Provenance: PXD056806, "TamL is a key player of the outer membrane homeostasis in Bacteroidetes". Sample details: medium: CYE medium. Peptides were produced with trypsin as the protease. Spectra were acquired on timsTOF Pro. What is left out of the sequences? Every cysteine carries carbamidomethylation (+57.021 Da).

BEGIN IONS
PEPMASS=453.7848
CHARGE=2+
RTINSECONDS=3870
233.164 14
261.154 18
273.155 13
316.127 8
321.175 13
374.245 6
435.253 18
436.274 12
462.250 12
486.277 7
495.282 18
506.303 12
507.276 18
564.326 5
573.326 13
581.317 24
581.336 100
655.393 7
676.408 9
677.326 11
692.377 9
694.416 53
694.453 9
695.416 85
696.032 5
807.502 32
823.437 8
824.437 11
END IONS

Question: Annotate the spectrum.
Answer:
- y3, 321.175
- y5, 581.336
- y6, 694.416
- y7, 807.502
- y6-H2O, 676.408
- ILF internal, 374.245

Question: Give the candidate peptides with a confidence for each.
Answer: VILFLSSK
Match confidence: confident, 99%
Could also be: none

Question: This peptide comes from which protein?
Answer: Lipoprotein (SAMN05444388_102637, A0A1M5JPG0), residues 243 to 250.

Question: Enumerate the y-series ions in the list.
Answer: y3, y5, y6 and y7.

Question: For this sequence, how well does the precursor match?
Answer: Against the calculated m/z of 453.7866, the error is -3.9 ppm.

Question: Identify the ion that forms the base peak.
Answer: mz=581.336; ion=y5; description=the last 5 residues (FLSSK), charge 1+